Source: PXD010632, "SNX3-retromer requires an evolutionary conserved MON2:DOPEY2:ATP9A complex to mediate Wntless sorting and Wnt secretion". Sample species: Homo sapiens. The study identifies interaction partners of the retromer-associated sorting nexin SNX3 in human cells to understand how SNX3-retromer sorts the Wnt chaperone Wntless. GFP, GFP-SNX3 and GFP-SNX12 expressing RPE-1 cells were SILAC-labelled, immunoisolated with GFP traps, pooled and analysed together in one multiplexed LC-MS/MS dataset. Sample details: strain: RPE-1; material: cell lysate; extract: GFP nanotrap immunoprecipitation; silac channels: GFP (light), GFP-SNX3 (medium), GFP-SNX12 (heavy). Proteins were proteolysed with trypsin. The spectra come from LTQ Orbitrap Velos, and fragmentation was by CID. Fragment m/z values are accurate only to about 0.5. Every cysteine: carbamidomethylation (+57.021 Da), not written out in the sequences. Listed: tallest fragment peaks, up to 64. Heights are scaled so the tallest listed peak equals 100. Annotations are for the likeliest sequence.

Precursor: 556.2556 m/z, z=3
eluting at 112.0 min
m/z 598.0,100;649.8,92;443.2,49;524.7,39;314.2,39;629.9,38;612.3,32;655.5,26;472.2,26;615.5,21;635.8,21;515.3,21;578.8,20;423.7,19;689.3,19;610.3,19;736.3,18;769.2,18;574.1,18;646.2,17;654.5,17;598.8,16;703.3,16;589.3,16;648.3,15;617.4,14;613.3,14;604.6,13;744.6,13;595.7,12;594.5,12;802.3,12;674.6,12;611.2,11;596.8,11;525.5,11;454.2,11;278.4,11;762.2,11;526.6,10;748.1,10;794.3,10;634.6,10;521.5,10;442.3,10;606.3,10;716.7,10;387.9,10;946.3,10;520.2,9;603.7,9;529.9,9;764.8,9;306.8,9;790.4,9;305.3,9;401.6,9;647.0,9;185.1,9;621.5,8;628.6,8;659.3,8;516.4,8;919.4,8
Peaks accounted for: 185.1 y1 +R[+10.0083] | 314.2 y2 +E | 443.2 y3 +E | 703.3 y5 +FI | 790.4 y6 +S | 919.4 y7 +E | 524.7 y8++ +E | 598.0 y9++ +F | 472.2 b5 | 454.2 b5-H2O | 748.1 y12++ or b7
Proposed sequence: GDEGIFEESFIEER[+10.0083], confident, 99%
PTMs: a heavy SILAC label on R14
Monoisotopic mass: 1665.7398 Da
Bonds covered: 8 of 13
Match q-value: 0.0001
Source protein: Sorting nexin-12 (SNX12, Q9UMY4)
Protein's organism: Homo sapiens
Precursor neutral mass: 1665.745 Da
Residues whose order the peaks leave open: G1-I5, F10-I11